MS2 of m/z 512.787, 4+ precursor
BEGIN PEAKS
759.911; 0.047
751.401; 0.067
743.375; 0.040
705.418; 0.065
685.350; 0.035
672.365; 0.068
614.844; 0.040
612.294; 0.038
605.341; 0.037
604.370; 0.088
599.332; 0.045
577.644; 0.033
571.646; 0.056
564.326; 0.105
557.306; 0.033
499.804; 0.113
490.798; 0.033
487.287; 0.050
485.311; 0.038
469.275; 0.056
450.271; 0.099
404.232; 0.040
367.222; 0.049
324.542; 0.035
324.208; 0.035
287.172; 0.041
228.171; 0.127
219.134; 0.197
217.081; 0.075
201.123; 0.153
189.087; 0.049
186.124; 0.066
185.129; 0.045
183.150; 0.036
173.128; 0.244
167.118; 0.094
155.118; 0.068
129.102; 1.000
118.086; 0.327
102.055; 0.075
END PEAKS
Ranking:
1) VKKEGGKATVETDTGKTVTV: 99%
PTMs: none
Elemental formula: C87H154N24O32
Calculated mass: 2047.1161 Da
Bond coverage: 12 of 19
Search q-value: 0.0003
Precursor neutral mass: 2047.119 Da
Assignments: imm(E) 102.055, y1 118.086, y2-H2O 201.123, y2 219.134, b2 228.171, internal TGK 287.172, b9^2 450.271, b4 485.311, b10-H2O^2 490.798, b10^2 499.804, b11^2 564.326, b17^3 577.644, y6 604.370, b12^2 614.844, b13^2 672.365, y7 705.418, b15^2 751.401

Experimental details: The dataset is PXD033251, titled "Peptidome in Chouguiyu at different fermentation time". Organism of origin: Siniperca chuatsi. Conditions of this sample: material: fermented fish (Chouguiyu); treatment: spontaneous fermentation; time: 8 days fermentation; extract: peptide extract (0.01 M HCl, ethanol deproteinised). The samples were not digested with a protease. The measurements used Q Exactive HF as the mass spectrometer and HCD for fragmentation.